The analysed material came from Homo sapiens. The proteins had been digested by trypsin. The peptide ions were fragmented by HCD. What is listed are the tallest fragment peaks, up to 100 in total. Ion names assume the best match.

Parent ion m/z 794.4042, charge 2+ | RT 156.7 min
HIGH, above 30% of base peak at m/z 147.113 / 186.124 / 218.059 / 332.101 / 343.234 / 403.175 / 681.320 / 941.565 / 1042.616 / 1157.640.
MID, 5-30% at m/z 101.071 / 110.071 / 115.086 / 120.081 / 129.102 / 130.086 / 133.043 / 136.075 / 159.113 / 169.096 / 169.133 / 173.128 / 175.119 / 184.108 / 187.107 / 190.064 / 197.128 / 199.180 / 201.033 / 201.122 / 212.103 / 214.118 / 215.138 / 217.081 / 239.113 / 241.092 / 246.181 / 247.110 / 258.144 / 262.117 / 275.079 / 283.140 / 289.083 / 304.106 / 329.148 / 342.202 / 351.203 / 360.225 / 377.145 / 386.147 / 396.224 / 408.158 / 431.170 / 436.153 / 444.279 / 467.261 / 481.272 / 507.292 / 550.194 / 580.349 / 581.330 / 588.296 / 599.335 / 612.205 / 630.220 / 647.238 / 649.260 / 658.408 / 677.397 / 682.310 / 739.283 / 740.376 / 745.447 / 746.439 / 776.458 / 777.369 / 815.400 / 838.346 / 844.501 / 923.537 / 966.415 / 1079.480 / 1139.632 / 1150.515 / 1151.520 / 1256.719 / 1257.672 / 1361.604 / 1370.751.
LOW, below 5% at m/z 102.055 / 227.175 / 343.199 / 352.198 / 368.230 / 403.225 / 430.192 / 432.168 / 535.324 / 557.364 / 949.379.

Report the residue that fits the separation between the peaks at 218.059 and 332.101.
Spacing 114.042 -> asparagine (N), residue mass 114.043.

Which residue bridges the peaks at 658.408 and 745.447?
Gap of 87.039 observed, consistent with residue mass 87.032 for serine (S).

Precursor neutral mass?
Neutral mass = 2 × (m/z − 1.00728) = 1586.794 Da.

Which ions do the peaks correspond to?
147.11,y1
246.18,y2
343.23,y3
444.28,y4
557.36,y5
658.41,y6
745.45,y7
941.57,y9
1042.62,y10
1157.64,y11
1370.75,y13
218.06,b2
332.10,b3
431.17,b4
647.24,b6
129.10,y1-18
130.09,y1-17
1139.63,y11-18
630.22,b6-17
190.06,a2
304.11,a3
403.18,a4
159.11,int(VS-28)
169.10,int(VS-18)
169.13,int(PV-28)
186.12,int(NV-28)
187.11,int(VS)
197.13,int(PV)
214.12,int(NV)
215.14,int(TL)
217.08,int(DT)
275.08,int(C(cam)N)
329.15,int(NVD)
430.19,int(NVDT)
599.34,int(PVSTLT)
133.04,imm C(cam)

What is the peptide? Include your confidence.
- GC(cam)NVDTPVSTLTPVK | 0.99

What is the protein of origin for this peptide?
Leucine-rich repeat protein 1 (LRR1, Q96L50), residues 113 to 127.

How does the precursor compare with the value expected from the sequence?
Theoretical m/z = 794.4060, thus error = -2.2 ppm.